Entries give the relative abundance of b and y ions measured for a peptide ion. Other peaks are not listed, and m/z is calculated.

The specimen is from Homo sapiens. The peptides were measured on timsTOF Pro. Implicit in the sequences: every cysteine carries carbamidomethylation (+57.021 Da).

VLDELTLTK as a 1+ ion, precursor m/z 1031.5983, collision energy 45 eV
```
- 457.229	321 (b4)
- 462.292	277 (y4)
- 570.313	561 (b5)
- 575.376	182 (y5)
- 671.361	306 (b6)
- 704.419	999 (y6)
- 784.445	809 (b7)
- 885.493	693 (b8)
```

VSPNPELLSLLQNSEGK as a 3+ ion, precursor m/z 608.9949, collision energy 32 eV
```
- 662.310	999 (y6)
- 737.383	901 (b7)
- 775.394	853 (y7)
- 863.455	889 (y16++)
- 888.479	158 (y8)
- 975.511	865 (y9)
- 1088.595	414 (y10)
```

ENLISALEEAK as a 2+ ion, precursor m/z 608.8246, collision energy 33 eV
```
- 218.150	158 (y2)
- 244.093	108 (b2)
- 347.193	96 (y3)
- 357.177	112 (b3)
- 476.235	124 (y4)
- 557.293	102 (b5)
- 589.319	174 (y5)
- 660.356	330 (y6)
- 747.388	999 (y7)
- 860.472	514 (y8)
- 973.556	267 (y9)
- 1087.599	73 (y10)
```

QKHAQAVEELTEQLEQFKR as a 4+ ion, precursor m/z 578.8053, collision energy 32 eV
```
- 303.214	298 (y2)
- 382.214	455 (b7++)
- 394.220	288 (b3)
- 446.735	523 (b8++)
- 450.282	345 (y3)
- 465.257	220 (b4)
- 474.767	779 (y7++)
- 567.799	748 (b10++)
- 578.341	649 (y4)
- 589.812	471 (y9++)
- 593.315	601 (b5)
- 646.354	570 (y10++)
- 664.353	784 (b6)
- 707.383	999 (y5)
- 710.875	413 (y11++)
- 763.421	528 (b7)
- 820.468	534 (y6)
- 948.526	471 (y7)
- 1005.500	868 (b17++)
- 1021.506	492 (b9)
- 1077.569	492 (y8)
- 1178.616	183 (y9)
```

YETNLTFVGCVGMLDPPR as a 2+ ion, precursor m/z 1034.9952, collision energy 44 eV
```
- 369.224	644 (y3)
- 484.251	329 (y4)
- 621.288	683 (b5)
- 722.336	762 (b6)
- 785.397	322 (y7)
- 869.404	651 (b7)
- 884.466	861 (y8)
- 968.472	532 (b8)
- 1025.494	579 (b9)
- 1101.518	559 (y10)
- 1200.586	999 (y11)
- 1284.593	381 (b11)
- 1448.703	381 (y13)
- 1472.655	59 (b13)
- 1700.766	388 (b15)
```

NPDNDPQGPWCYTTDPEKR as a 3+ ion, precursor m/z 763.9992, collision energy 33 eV
```
- 529.309	493 (y4)
- 556.200	999 (b5)
- 644.336	339 (y5)
- 653.253	746 (b6)
- 726.832	574 (y11++)
- 745.384	487 (y6)
- 755.343	475 (y12++)
- 846.432	370 (y7)
- 867.899	462 (y14++)
- 1009.495	432 (y8)
```

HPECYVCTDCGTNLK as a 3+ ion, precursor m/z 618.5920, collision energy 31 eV
```
- 475.287	627 (y4)
- 524.205	999 (b8++)
- 532.309	480 (y5)
- 687.255	403 (b5)
- 692.340	449 (y6)
- 786.324	573 (b6)
- 807.367	689 (y7)
- 908.414	550 (y8)
- 946.355	380 (b7)
- 1068.445	496 (y9)
```

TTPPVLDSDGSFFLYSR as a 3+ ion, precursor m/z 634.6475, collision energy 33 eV
```
- 300.155	855 (b3)
- 416.721	344 (y6++)
- 425.214	576 (y3)
- 538.298	999 (y4)
- 546.261	232 (y9++)
- 609.361	392 (b6)
- 685.367	671 (y5)
- 801.894	815 (y14++)
- 811.420	576 (b8)
- 832.435	727 (y6)
- 850.420	927 (y15++)
- 919.467	919 (y7)
- 976.489	671 (y8)
- 1217.568	512 (b12)
```